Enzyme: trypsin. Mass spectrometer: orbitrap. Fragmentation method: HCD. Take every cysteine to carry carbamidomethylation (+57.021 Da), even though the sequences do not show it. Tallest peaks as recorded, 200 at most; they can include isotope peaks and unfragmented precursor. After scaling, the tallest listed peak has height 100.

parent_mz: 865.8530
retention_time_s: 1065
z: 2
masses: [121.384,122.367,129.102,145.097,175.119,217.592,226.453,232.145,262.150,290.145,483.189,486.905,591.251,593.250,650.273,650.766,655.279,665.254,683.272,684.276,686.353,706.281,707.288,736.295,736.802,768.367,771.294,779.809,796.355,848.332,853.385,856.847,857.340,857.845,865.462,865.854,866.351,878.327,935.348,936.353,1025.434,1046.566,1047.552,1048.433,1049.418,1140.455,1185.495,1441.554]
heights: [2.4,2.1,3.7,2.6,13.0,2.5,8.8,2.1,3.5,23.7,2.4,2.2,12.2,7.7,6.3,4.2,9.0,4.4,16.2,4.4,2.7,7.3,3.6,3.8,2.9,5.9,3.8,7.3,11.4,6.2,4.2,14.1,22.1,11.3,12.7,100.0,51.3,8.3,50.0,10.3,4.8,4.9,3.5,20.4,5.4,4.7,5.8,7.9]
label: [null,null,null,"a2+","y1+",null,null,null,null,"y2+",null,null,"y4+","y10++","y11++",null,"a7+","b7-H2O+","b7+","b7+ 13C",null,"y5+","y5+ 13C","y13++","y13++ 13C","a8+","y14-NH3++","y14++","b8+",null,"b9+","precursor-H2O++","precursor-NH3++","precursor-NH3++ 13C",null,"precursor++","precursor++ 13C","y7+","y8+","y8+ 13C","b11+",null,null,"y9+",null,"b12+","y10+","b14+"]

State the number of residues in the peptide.
The peptide has 16 residues.

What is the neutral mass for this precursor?
Multiplying (m/z − 1.00728) by 2 gives a neutral mass of 1729.691 Da.

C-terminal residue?
Arginine, i.e. R.

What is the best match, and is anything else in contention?
ATSGDNHLGGDDWDDR (99%)

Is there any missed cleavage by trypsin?
Count: 0.

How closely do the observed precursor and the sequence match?
The expected m/z is 865.8537, making the error -0.8 ppm.

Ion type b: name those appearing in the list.
b7, b8, b9, b11, b12 and b14.